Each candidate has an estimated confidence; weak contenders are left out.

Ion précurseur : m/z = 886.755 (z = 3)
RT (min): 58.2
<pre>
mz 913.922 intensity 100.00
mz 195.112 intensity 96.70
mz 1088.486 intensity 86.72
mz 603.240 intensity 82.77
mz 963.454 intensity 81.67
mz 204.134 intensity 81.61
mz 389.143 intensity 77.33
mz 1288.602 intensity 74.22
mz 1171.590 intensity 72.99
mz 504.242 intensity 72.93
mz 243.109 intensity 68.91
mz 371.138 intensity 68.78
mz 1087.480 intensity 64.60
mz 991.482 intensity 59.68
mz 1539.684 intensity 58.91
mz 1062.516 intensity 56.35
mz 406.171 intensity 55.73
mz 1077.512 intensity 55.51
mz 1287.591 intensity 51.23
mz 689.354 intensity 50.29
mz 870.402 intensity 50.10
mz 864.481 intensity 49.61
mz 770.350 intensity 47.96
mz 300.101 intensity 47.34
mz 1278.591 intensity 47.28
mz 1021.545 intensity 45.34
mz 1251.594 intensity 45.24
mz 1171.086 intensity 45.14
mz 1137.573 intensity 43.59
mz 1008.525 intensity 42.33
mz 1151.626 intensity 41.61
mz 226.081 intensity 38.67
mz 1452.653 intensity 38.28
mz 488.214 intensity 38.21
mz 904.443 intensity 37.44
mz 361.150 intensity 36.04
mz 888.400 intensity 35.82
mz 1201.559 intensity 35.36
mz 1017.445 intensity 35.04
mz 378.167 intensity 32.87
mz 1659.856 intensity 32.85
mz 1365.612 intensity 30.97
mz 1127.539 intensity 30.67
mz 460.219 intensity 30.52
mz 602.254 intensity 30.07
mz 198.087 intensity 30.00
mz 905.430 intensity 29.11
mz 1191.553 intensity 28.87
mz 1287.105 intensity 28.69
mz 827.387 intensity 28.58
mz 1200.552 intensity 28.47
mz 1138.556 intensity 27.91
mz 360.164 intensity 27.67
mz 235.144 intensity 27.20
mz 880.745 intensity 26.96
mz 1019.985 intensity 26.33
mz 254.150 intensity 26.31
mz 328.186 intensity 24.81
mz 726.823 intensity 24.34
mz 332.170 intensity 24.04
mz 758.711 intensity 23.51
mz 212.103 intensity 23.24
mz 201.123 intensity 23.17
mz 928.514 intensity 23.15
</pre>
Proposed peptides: {"QNYVDLVSSLSSSSEASSQGKGGADGK": "99%"}
Formula: C108H176N32O46
Explained intensity: 50%
Protein match: Enoyl-CoA delta isomerase 2 (Eci2, Q5XIC0)
Protein positions: 107-133
Protein's organism: Rattus norvegicus
Order not fixed by the main ion series: Q1-N2, S9-L10, S18-Q19, G20-K21, G22-D25, G26-K27
Fragment assignments: 204.134 y2; 504.242 y6; 689.354 y8; 904.443 y10; 991.482 y11; 1062.516 y12; 1191.553 y13; 1278.591 y14; 1365.612 y15; 1452.653 y16; 726.823 y16^2; 1539.684 y17; 770.350 y17^2; 870.402 y19^2; 913.922 y20^2; 963.454 y21^2; 1019.985 y22^2; 1077.512 y23^2; 243.109 b2; 406.171 b3; 226.081 b2-17; 389.143 b3-17; 488.214 b4-17; 602.254 b5-18; 603.240 b5-17; 880.745 parent-18^3; 201.123 internal-SL; 328.186 internal-VDL; 378.167 internal-YVD

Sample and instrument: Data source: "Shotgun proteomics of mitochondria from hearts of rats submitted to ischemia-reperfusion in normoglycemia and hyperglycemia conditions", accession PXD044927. The material is from Rattus norvegicus. Conditions of this sample: material: cardiac mitochondria; treatment: ex vivo ischemia-reperfusion; medium: hyperglycemic Krebs-Henseleit buffer. The protease here was trypsin. Instrument: Q Exactive HF.